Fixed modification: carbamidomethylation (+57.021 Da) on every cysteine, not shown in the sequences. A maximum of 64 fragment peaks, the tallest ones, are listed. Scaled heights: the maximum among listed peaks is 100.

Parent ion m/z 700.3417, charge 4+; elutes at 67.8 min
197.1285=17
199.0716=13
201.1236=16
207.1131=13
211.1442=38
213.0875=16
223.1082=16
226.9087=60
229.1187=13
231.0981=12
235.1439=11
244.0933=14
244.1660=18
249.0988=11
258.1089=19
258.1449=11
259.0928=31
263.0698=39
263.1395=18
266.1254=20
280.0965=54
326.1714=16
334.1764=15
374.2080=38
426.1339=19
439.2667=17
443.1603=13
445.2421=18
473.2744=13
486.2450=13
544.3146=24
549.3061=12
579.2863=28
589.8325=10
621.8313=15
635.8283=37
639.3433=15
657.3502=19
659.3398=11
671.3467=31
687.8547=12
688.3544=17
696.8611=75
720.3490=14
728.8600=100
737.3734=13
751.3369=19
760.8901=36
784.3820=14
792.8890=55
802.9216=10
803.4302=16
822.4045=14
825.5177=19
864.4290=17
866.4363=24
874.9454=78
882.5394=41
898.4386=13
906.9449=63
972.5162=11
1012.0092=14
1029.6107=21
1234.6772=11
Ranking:
1. QRM(ox)HLRDGFLADQLDPIYVAYNM(ox) (highly likely)
Mods: oxidation on M3 and oxidation on M23; Formula: C123H188N34O37S2; Monoisotopic mass: 2797.3316 Da; Error: +2.2 ppm; Share of listed intensity explained: 40%; Backbone bonds with an ion: 9 of 22
Peak annotations: 263.0698 [y2-NH3], 280.0965 [y2], 326.1714 [internal LDP], 334.1764 [internal YVA], 374.2080 [internal PIY], 426.1339 [y3-NH3], 443.1603 [y3], 473.2744 [internal PIYV], 486.2450 [b12 3+], 544.3146 [internal PIYVA], 579.2863 [b9 2+], 635.8283 [b10 2+], 671.3467 [b11 2+], 720.3490 [b12-NH3 2+], 728.8600 [b12 2+], 784.3820 [b13-NH3 2+], 792.8890 [b13 2+], 898.4386 [b15-NH3 2+], 906.9449 [b15 2+], 1012.0092 [b17 2+]

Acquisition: Enzyme used for proteolysis: trypsin. Fragmentation was carried out by HCD, with Orbitrap Exploris 480 as the instrument.